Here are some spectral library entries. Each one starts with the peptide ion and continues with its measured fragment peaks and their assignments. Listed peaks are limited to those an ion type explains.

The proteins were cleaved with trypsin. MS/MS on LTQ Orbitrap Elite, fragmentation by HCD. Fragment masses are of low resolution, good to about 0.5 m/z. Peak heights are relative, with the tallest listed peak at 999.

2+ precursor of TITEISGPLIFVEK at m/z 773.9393
[147.07, 74] [y1]; [187.14, 999] [a2]; [215.17, 539] [b2]; [258.19, 75] [y2-18]; [276.15, 129] [y2]; [298.18, 133] [b3-18]
[316.17, 134] [b3]; [375.29, 108] [y3]; [427.19, 421] [b4-18]; [445.22, 197] [b4]; [522.29, 318] [y4]; [523.48, 102] [y4 M+1]
[627.32, 81] [b6-18]; [635.46, 168] [y5]; [636.28, 71] [y5 M+1]; [714.45, 89] [y13-18(2+)]; [845.52, 277] [y7]; [846.48, 104] [y7 M+1]
[902.64, 517] [y8]; [903.58, 125] [y8 M+1]; [989.68, 782] [y9]; [990.56, 364] [y9 M+1]; [1102.69, 345] [y10]; [1103.70, 125] [y10 M+1]
[1231.78, 169] [y11]; [1232.88, 88] [y11 M+1]; [1332.81, 227] [y12]
Chance of being right: 0.99

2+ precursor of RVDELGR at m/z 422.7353
[129.06, 494] [a1]; [157.12, 411] [y1-18]; [158.05, 627] [y1-17]; [175.08, 759] [y1]; [215.12, 494] [y2-17]; [228.14, 147] [a2]
[232.07, 150] [y2]; [256.19, 140] [b2]; [345.28, 686] [y3]; [354.26, 274] [b3-17]; [371.21, 999] [b3]; [372.21, 269] [b3 M+1]
[413.54, 538] [prec-18(2+)]; [456.26, 196] [y4-18]; [474.25, 816] [y4]; [475.26, 149] [y4 M+1]; [483.27, 332] [b4-17]; [484.20, 140] [b4-17 M+1]
[500.30, 738] [b4]; [501.24, 272] [b4 M+1]; [572.29, 189] [y5-17]; [585.29, 225] [a5]; [589.32, 545] [y5]; [613.39, 480] [b5]
[614.43, 136] [b5 M+1]; [670.36, 675] [b6]; [688.35, 805] [y6]; [689.31, 322] [y6 M+1]
Chance of being right: 0.99